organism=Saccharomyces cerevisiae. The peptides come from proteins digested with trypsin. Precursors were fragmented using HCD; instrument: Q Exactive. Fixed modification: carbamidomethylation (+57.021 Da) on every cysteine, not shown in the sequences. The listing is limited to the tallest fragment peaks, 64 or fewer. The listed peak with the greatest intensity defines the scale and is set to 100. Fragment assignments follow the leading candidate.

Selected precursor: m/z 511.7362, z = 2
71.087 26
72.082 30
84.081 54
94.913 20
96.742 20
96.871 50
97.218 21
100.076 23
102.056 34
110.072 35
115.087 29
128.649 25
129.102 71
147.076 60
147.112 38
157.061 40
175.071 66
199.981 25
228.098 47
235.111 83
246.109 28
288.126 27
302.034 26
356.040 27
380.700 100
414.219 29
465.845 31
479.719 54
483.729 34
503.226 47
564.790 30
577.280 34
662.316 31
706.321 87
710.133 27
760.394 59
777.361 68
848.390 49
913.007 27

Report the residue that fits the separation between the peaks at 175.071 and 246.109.
Gap 71.038: alanine (A), residue mass 71.037.

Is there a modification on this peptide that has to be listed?
Negative.

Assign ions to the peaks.
* 84.081 = imm(K-NH3)
* 102.056 = imm(E)
* 129.102 = y1-H2O
* 147.076 = a2
* 147.112 = y1
* 157.061 = b2-H2O
* 175.071 = b2
* 228.098 = b3-H2O
* 246.109 = b3
* 503.226 = precursor-NH3²⁺
* 577.280 = y5
* 706.321 = y6
* 777.361 = y7
* 848.390 = y8

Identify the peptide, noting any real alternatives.
SSAAETEAEK
Confidence: 99%
Could also be: n/a

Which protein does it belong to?
Mitochondrial distribution and morphology protein 38 (MDM38, Q08179), residues 419 to 428.

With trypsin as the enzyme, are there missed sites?
Zero missed sites.

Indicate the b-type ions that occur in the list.
b2 and b3.

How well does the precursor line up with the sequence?
The mass error is +1.4 ppm, as the calculated m/z is 511.7355.